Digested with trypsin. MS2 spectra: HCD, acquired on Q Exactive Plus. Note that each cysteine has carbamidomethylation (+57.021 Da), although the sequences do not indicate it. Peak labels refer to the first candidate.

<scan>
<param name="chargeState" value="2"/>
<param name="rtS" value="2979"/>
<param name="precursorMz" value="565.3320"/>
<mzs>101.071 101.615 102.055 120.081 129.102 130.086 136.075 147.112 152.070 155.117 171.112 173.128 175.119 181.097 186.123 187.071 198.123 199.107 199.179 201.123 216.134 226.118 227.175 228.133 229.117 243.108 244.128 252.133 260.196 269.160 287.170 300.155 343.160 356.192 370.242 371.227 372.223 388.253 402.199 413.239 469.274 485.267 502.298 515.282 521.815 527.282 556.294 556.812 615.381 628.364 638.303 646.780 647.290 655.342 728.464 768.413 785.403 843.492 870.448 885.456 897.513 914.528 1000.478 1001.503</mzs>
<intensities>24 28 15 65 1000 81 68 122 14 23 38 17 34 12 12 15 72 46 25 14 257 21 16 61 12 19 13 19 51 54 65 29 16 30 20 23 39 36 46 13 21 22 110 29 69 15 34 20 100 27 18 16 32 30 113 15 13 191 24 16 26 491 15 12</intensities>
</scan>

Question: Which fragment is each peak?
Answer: 147.11 y1+ +K, 260.20 y2+ +L, 388.25 y3+ +Q, 502.30 y4+ +N, 615.38 y5+ +L, 728.46 y6+ +L, 843.49 y7+ +D, 914.53 y8+ +A, 521.82 y9++ +K, 216.13 b2+ +SK, 287.17 b3+ +A, 402.20 b4+ +D, 515.28 b5+ +L, 628.36 b6+ +L, 129.10 y1-H2O+, 130.09 y1-NH3+, 370.24 y3-H2O+, 371.23 y3-NH3+, 485.27 y4-NH3+, 198.12 b2-H2O+, 199.11 b2-NH3+, 269.16 b3-H2O+, 556.81 p-NH3++, 187.07 internal AD, 199.18 internal LL-CO, 201.12 internal DL-CO, 227.18 internal LL, 228.13 internal LN, 229.12 internal DL, 243.11 internal NQ, 300.16 internal ADL, 356.19 internal LNQ, 413.24 internal ADLL, 469.27 internal LLNQ, 101.07 imm. Q

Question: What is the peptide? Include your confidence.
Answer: SKADLLNQLK, 99%

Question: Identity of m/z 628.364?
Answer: The peak at m/z 628.364 belongs to b6+, i.e. the first 6 residues (SKADLL), charge 1+.

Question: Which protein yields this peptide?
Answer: 60S ribosomal protein L35 (AXG93_4123s1140, A0A176WJX3), residues 13 to 22.

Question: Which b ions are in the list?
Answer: b2, b3, b4, b5 and b6.